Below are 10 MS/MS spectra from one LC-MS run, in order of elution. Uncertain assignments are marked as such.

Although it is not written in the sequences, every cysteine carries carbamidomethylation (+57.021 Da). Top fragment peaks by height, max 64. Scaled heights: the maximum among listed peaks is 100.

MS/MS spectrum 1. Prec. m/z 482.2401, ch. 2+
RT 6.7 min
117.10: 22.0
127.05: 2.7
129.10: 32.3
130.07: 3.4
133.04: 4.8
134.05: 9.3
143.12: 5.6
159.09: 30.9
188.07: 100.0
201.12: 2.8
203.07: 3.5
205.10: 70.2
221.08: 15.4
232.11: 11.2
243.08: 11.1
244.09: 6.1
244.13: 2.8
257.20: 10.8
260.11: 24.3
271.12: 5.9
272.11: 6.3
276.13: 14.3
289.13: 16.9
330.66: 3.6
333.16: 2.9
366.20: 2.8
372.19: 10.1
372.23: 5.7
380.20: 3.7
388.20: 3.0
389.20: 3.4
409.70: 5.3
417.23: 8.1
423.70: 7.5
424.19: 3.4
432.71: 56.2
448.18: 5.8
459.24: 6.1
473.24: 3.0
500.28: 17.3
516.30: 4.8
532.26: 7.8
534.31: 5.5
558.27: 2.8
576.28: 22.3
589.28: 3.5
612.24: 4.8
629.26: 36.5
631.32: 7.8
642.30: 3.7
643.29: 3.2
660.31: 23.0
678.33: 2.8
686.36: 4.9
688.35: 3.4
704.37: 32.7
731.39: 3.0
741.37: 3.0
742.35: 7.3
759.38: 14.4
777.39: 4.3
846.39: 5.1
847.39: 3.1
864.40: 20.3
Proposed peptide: VCKKN[Deamidated]GAW
Probability correct: 0.99
Ions assigned:
ion	m/z
y1	205.10
y2	276.13
y3	333.16
y4	448.18
y5	576.28
y6	704.37
y7	864.40
y7 2+	432.71
b2	260.11
b3	388.20
b4	516.30
b5	631.32
b6	688.35
b7	759.38
b7 2+	380.20
y7-NH3 2+	424.19
b7-H2O	741.37
b7-NH3	742.35
a2	232.11
a7	731.39
prec-H2O 2+	473.24
internal N[Deamidated]GA	244.09
internal KN[Deamidated]	244.13
internal KK	257.20
internal CK	289.13
internal KN[Deamidated]GA	372.19
internal KKN[Deamidated]	372.23
internal CKK	417.23
internal CKKN[Deamidated]	532.26
imm C(cam)	133.04
imm W	159.09

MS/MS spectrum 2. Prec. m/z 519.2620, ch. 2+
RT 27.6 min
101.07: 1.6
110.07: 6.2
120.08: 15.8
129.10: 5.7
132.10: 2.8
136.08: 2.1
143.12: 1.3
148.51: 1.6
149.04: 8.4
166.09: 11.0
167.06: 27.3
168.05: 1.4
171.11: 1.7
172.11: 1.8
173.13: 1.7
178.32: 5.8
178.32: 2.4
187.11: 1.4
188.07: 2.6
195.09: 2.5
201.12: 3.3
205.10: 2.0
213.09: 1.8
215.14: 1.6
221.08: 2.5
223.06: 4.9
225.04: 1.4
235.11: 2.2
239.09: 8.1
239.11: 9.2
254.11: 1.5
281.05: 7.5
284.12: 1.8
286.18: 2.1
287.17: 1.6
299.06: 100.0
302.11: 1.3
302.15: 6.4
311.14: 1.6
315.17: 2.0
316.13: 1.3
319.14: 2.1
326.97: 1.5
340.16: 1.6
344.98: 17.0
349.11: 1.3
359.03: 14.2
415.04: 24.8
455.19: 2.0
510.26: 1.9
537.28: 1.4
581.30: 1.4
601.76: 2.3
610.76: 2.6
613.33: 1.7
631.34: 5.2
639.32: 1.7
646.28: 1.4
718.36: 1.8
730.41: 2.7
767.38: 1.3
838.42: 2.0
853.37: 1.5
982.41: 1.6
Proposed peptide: QAAGATVHPW
Probability correct: 0.90
Ions assigned:
ion	m/z
y1	205.10
y2	302.15
y5	639.32
y7	767.38
y8	838.42
b3-NH3	254.11
b4-NH3	311.14
b7-H2O	581.30
b8-H2O	718.36
a1	101.07
a2	172.11
prec-H2O 2+	510.26
imm H	110.07

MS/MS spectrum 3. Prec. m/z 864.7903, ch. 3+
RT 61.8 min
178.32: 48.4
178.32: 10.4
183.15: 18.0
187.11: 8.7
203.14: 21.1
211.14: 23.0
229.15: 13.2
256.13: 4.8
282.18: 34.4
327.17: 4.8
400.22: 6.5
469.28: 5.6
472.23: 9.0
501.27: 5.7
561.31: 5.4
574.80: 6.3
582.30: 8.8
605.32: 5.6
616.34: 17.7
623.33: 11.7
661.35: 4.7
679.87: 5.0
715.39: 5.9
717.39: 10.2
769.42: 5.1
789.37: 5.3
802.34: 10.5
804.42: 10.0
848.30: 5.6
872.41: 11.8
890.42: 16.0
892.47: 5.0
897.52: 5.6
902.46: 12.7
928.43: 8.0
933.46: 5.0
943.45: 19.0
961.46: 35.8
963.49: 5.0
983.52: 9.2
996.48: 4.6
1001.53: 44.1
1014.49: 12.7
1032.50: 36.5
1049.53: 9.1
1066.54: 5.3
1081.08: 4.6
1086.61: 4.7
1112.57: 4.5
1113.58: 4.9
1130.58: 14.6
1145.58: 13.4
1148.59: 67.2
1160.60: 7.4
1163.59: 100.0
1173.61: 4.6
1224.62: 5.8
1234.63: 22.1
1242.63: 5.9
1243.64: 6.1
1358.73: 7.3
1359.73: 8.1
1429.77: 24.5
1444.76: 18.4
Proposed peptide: VSSASTKGPSVFPLAPSSKSTSGGTAAL
Probability correct: 0.90
Ions assigned:
ion	m/z
y2	203.14
y10	892.47
y12	1066.54
y13	1163.59
y13 2+	582.30
y14	1234.63
y16	1444.76
b2	187.11
b7	661.35
b10	902.46
b11	1001.53
b11 2+	501.27
b12	1148.59
b12 2+	574.80
b13 2+	623.33
b14	1358.73
b14 2+	679.87
b15	1429.77
b15 2+	715.39
y13-H2O	1145.58
b3-H2O	256.13
b4-H2O	327.17
b11-H2O	983.52
b12-H2O	1130.58
internal PL-CO	183.15
internal PL	211.14
internal PLA	282.18
internal PSSK	400.22
b14 13C	1359.73

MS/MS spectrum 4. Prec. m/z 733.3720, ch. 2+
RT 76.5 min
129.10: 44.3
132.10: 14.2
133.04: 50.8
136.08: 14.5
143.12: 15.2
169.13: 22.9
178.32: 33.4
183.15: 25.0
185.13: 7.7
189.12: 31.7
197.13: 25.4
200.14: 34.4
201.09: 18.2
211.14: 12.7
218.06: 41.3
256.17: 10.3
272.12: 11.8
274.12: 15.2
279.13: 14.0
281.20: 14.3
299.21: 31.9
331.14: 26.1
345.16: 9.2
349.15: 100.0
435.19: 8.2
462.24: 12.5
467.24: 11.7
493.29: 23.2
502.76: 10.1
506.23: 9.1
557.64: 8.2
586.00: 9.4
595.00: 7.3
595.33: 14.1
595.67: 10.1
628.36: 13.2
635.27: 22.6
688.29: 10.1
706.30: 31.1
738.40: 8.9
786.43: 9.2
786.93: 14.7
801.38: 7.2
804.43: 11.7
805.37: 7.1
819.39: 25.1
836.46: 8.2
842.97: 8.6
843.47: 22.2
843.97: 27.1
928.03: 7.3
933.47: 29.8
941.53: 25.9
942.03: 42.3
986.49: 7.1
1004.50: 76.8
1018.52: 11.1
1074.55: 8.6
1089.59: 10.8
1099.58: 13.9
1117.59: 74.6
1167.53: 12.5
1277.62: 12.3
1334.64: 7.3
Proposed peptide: AKVPSSYAEALCGL
Probability correct: 0.99
Ions assigned:
ion	m/z
y1	132.10
y2	189.12
y3	349.15
y4	462.24
y11	1167.53
b2	200.14
b3	299.21
b8	804.43
b9	933.47
b9 2+	467.24
b10	1004.50
b10 2+	502.76
b11	1117.59
b12	1277.62
b13	1334.64
y3-H2O	331.14
b3-H2O	281.20
b10-H2O	986.49
b11-H2O	1099.58
a11	1089.59
internal VP-CO	169.13
internal AL	185.13
internal VP	197.13
internal AE	201.09
internal CG	218.06
internal PSS	272.12
internal LC	274.12
internal ALC	345.16
internal PSSY	435.19
internal PSSYA	506.23
internal PSSYAE	635.27
imm C(cam)	133.04
imm Y	136.08

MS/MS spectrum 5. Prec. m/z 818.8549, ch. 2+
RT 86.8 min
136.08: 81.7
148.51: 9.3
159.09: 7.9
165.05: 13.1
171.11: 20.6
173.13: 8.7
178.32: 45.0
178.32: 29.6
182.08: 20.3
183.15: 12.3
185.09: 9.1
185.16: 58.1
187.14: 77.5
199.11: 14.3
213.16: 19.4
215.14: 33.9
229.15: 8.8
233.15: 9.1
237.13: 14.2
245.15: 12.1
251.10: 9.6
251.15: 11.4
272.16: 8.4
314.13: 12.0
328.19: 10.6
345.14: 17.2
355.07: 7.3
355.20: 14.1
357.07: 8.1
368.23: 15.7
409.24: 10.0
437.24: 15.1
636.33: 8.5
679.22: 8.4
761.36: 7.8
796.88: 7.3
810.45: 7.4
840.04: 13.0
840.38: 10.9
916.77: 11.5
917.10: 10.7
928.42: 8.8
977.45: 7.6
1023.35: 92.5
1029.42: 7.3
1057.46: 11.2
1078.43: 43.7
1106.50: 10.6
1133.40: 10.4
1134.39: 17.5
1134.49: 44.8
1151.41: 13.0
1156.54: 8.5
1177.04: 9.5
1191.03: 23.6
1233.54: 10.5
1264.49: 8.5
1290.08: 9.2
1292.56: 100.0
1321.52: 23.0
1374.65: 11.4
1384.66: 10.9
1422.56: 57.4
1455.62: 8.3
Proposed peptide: not identified

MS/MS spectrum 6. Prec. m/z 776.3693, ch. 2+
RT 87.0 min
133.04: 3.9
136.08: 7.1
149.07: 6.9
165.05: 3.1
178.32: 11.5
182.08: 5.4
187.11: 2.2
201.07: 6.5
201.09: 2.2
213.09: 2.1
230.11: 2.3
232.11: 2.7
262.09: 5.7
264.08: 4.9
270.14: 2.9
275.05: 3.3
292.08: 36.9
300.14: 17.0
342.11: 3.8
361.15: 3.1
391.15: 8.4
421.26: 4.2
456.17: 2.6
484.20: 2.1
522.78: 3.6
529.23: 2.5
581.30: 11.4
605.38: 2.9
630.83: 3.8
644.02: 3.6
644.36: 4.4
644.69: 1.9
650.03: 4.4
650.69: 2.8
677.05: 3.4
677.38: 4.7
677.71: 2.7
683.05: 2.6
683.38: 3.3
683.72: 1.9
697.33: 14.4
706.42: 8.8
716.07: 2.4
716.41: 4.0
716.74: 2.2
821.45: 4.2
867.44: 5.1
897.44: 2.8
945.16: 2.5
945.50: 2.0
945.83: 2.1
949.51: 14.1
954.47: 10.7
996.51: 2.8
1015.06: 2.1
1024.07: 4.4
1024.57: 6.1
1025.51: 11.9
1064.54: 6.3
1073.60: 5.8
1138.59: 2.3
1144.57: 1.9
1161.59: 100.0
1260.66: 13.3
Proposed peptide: MCVPDQDTAIRVF
Probability correct: 0.99
Ions assigned:
ion	m/z
y3	421.26
y5	605.38
y6	706.42
y7	821.45
y8	949.51
y9	1064.54
y10	1161.59
y10 2+	581.30
y11	1260.66
y11 2+	630.83
b2	292.08
b3	391.15
y10-NH3	1144.57
a2	264.08
internal PD	213.09
internal PDQD	456.17
imm C(cam)	133.04

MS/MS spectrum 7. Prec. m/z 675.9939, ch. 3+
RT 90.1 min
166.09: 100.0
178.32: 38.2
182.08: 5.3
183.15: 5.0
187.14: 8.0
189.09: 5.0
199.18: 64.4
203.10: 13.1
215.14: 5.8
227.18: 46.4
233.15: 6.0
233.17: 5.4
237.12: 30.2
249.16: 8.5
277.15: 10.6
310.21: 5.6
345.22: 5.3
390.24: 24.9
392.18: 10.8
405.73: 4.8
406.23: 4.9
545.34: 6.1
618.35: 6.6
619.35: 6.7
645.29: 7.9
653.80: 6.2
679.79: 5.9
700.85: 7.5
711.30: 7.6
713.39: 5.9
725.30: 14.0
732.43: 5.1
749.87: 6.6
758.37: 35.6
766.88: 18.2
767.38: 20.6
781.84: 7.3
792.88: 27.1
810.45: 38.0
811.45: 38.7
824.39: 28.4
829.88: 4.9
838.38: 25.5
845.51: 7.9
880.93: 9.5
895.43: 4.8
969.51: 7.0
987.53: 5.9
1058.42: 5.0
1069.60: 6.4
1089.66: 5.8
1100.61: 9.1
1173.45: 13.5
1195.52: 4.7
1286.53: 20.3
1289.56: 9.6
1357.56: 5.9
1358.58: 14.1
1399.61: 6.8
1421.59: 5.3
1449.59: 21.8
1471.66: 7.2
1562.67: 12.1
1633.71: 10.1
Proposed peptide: IIYLDKVSHSEDDCLAF isolated at M+1
Probability correct: 0.99
Ions assigned:
ion	m/z
y1	166.09
y2	237.12
b2	227.18
b3	390.24
b5	618.35
b7	845.51
b9	1069.60
b12 2+	700.85
b13 2+	758.37
b14 2+	838.38
a2	199.18
internal YLD	392.18

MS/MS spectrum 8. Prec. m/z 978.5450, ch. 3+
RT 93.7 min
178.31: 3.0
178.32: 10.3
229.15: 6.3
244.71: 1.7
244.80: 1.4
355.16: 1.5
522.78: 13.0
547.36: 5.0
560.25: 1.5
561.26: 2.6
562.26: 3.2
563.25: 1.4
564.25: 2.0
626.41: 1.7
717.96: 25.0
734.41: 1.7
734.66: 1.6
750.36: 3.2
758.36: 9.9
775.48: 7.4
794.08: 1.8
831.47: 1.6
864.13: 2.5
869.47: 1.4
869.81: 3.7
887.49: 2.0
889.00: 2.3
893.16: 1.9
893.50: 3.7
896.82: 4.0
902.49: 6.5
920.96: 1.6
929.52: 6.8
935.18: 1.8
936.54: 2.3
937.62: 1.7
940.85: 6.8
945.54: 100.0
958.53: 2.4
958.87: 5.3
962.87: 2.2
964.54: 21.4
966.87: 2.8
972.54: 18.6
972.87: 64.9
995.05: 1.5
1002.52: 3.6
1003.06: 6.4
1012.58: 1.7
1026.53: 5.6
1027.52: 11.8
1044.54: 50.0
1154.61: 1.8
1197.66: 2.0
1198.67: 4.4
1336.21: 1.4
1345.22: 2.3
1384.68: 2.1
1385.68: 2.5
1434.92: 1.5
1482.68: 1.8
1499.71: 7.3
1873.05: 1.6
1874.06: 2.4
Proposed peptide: SRIIRSSEDPNEDIVERNIRIIVPL
Probability correct: 0.90
Ions assigned:
ion	m/z
y2	229.15
y8	937.62
y9 2+	547.36
y12	1434.92
y12 2+	717.96
y13 2+	775.48
y16 2+	945.54
y17 2+	1003.06
y20 2+	1154.61
b5	626.41
b8	929.52
b9	1044.54
b9 2+	522.78
b12	1384.68
b13	1499.71
b13 2+	750.36
b16 2+	920.96
y16-NH3	1873.05
y16-H2O 2+	936.54
b9-H2O	1026.53
b9-NH3	1027.52
b13-NH3	1482.68
prec-H2O 3+	972.54
prec-NH3 3+	972.87
b12 13C	1385.68
y16-NH3 13C	1874.06

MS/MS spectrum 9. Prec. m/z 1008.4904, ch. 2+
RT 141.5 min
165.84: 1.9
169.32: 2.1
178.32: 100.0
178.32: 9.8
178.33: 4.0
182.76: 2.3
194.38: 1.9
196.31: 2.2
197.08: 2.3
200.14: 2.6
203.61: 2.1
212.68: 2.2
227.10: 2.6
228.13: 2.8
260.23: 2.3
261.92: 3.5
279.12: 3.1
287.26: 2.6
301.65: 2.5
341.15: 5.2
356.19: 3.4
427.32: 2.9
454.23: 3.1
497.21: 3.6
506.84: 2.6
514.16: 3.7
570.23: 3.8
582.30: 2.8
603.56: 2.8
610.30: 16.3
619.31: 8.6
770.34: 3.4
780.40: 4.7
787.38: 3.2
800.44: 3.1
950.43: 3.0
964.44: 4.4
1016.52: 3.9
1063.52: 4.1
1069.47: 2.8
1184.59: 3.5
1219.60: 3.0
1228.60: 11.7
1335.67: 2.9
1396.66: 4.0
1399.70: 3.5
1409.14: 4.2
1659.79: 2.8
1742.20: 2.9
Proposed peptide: NLQNM[Oxidation]GLPDFHIPENLF isolated at M+1
Probability correct: 0.90
Ions assigned:
ion	m/z
y5	619.31
y8	1016.52
y10	1228.60
y14	1659.79
b2	228.13
b3	356.19
b7	787.38
b12	1396.66
b6-CH4SO	610.30
b7-NH3	770.34
a2	200.14

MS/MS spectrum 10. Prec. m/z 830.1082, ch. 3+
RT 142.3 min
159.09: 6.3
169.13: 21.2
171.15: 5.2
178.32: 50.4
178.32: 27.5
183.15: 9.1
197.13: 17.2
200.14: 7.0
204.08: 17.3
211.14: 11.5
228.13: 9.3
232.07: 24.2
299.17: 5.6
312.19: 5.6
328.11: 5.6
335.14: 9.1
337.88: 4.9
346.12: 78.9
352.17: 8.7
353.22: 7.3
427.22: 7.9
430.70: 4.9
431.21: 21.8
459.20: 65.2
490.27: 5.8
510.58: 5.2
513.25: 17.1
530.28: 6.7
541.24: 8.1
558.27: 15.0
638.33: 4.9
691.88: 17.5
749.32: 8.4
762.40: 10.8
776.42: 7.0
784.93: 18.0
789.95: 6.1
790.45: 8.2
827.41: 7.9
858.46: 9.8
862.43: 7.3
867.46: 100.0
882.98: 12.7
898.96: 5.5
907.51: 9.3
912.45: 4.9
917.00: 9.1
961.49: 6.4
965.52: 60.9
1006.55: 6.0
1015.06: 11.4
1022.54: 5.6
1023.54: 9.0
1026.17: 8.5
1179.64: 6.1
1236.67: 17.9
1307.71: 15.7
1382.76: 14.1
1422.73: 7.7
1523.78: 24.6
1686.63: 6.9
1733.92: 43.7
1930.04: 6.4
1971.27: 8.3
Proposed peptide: CANLVPVPITN[Deamidated]ATLDRITGKWF isolated at M+1
Probability correct: 0.90
Ions assigned:
ion	m/z
y2	352.17
y5	638.33
y7	907.51
y8	1022.54
y10	1236.67
y11	1307.71
y12	1422.73
y13	1523.78
y13 2+	762.40
y15	1733.92
y15 2+	867.46
y16 2+	917.00
y17	1930.04
y17 2+	965.52
y18 2+	1015.06
b2	232.07
b3	346.12
b4	459.20
b5	558.27
y15-H2O 2+	858.46
y18-NH3 2+	1006.55
b3-H2O	328.11
b5-NH3	541.24
a2	204.08
a4	431.21
a5	530.28
internal VP-CO	169.13
internal PI-CO	183.15
internal VP	197.13
internal NL-CO	200.14
internal PI	211.14
internal NL	228.13
internal ANL	299.17
internal PIT	312.19
internal PITN[Deamidated]	427.22
imm W	159.09
y8 13C	1023.54

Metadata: Source species: Homo sapiens. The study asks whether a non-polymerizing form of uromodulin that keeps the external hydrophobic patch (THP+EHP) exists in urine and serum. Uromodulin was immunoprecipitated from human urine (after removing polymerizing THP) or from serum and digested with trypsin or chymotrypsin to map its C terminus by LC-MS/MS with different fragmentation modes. Sample details: method: Orbitrap Fusion Lumos, chymotrypsin digest, EThcD. For digestion, chymotrypsin was used. The fragments were produced by HCD.